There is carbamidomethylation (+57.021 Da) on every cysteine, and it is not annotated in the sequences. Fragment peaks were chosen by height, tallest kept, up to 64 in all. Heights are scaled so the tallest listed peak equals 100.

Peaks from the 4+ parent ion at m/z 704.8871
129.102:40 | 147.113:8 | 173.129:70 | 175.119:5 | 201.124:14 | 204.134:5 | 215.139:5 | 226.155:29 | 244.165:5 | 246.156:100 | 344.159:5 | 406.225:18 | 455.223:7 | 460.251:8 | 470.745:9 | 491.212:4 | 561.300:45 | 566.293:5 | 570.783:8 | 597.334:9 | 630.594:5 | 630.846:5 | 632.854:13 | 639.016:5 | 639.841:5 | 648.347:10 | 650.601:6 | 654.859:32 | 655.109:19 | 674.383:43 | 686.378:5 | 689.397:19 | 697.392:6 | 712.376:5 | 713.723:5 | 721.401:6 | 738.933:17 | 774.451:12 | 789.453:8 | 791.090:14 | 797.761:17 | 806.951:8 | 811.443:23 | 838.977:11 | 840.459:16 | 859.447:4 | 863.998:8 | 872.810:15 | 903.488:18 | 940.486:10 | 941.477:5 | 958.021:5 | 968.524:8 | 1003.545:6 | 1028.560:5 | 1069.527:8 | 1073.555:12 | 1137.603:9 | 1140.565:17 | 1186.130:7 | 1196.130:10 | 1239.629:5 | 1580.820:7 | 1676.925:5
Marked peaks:
ion	m/z
y1	175.119
y2	246.156
y4	460.251
y5	561.300
y6	674.383
y7	811.443
y7^2	406.225
y8	940.486
y8^2	470.745
y9	1069.527
y10	1140.565
y10^2	570.783
y11	1239.629
y13^2	712.376
y17^2	968.524
y19^3	721.401
y21^2	1196.130
y21^3	797.761
y22^3	840.459
y22^4	630.594
y23^3	872.810
y23^4	654.859
b2	201.124
b12^2	697.392
b14^2	789.453
b18^2	1003.545
y3-17	344.159
a2	173.129
internal LT	215.139
internal PK	226.155
internal PKND	455.223
y22^4 13C	630.846
y23^4 13C	655.109
Candidates:
1) SLPKNDLLQRLDALVAEEHLTVDAR - confident, 99%
Protein: ADP-sugar pyrophosphatase (NUDT5, Q9UKK9)
Observed mass: 2815.519 Da

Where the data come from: Organism: Homo sapiens. The sample: clinical group: histologically normal; time: adult; material: natural killer cells; extract: basic reversed-phase peptide fractionation; method: basic reversed-phase fractionation, LTQ Orbitrap Elite; fraction: 19. Method used for fragmentation: HCD.